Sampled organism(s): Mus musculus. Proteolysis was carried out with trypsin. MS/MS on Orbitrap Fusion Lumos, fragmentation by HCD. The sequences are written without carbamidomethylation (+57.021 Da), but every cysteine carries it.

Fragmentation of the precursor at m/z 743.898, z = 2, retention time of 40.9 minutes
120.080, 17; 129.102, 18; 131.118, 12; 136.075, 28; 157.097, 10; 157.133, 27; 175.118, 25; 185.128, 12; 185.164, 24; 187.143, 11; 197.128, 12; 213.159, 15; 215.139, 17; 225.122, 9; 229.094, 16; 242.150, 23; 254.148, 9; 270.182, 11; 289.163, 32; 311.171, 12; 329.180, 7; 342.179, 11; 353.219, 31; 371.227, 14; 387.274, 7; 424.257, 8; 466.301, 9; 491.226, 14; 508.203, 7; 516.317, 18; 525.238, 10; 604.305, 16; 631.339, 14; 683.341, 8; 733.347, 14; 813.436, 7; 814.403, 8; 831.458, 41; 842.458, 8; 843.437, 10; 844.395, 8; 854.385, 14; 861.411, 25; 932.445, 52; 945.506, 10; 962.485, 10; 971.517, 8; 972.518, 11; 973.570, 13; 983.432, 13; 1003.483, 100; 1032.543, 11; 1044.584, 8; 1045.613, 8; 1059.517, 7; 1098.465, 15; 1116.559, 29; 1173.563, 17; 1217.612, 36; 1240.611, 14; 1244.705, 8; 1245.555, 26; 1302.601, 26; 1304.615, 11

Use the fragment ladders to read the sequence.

Converting the precursor at m/z 743.898 (2+) to neutral mass gives 1485.781 Da.

Take water plus a proton (19.018) as the start and read the y series from the C-terminus:
y1 175.118: +156.100 = R
y2 289.163: +114.045 = N
y4 491.226: +202.063 = a gap that may be A + M, or D + S (this step gives no order)
y5 604.305: +113.079 = L/I
y6 733.347: +129.042 = E
y7 861.411: +128.064 = Q
y8 932.445: +71.034 = A
y9 1003.483: +71.038 = A
y10 1116.559: +113.076 = L/I
y11 1217.612: +101.053 = T
Last y ion to whole peptide (MH+): 269.18 = a gap that may be L/I + R (this step gives no order)

b-ion series, N-terminus onward, starting at 1.007 (a proton):
b? 157.097: +156.090 = a gap that may be R, or G + V (this step gives no order)
b? 270.182: +113.085 = L/I
b? 371.227: +101.045 = T

That gives [156.090 Da]LTLAAQEL[202.063 Da]NR; these steps do not settle the rest. I and L are not distinguished.

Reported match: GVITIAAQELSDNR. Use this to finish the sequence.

GV weighs 156.090, for the gap of 156.090.
SD weighs 202.059, for the gap of 202.063.
Calculated mass 1485.779 Da; observed 1485.781 Da.

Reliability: 0.99
Matched peaks: a2+ 129.102, b2+ 157.097, IA-CO internal 157.133, y1+ 175.118, IA internal 185.128, VI-CO internal 185.164, IT-CO internal 187.143, IT-H2O internal 197.128, VI internal 213.159, IT internal 215.139, b3+ 270.182, y2+ 289.163, b4-H2O+ 353.219, b4+ 371.227, b5-H2O+ 466.301, y4+ 491.226, y5+ 604.305, y6+ 733.347, y7-NH3+ 844.395, y7+ 861.411, y8+ 932.445, y9+ 1003.483, y10+ 1116.559, y11+ 1217.612